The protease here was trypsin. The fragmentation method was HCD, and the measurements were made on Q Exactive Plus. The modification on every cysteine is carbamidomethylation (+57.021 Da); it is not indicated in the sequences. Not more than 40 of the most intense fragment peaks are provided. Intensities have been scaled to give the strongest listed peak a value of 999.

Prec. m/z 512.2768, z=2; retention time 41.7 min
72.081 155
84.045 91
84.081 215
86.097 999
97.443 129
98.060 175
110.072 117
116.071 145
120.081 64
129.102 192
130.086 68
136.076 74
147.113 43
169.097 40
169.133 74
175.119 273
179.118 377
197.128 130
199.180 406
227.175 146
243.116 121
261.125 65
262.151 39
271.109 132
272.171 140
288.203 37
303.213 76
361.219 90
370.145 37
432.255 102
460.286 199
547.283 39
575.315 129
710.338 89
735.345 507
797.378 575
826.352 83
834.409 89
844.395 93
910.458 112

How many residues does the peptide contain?
A total of 8 residues.

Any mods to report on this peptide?
Nope.

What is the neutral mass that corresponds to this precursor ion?
By the relation M = (m/z − 1.00728) × 2, M is 1022.539 Da.

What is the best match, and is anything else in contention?
ILSYDEKR
Confidence: high, 99%

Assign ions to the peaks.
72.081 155 n/a
84.045 91 E-H2O immonium
84.081 215 K-NH3 immonium
86.097 999 L/I immonium
97.443 129 n/a
98.060 175 n/a
110.072 117 n/a
116.071 145 n/a
120.081 64 n/a
129.102 192 n/a
130.086 68 n/a
136.076 74 Y immonium
147.113 43 n/a
169.097 40 n/a
169.133 74 n/a
175.119 273 y_1
179.118 377 n/a
197.128 130 n/a
199.180 406 a_2
227.175 146 b_2
243.116 121 n/a
261.125 65 n/a
262.151 39 n/a
271.109 132 n/a
272.171 140 n/a
288.203 37 n/a
303.213 76 y_2
361.219 90 n/a
370.145 37 n/a
432.255 102 y_3
460.286 199 n/a
547.283 39 y_4
575.315 129 n/a
710.338 89 y_5
735.345 507 n/a
797.378 575 y_6
826.352 83 n/a
834.409 89 n/a
844.395 93 n/a
910.458 112 y_7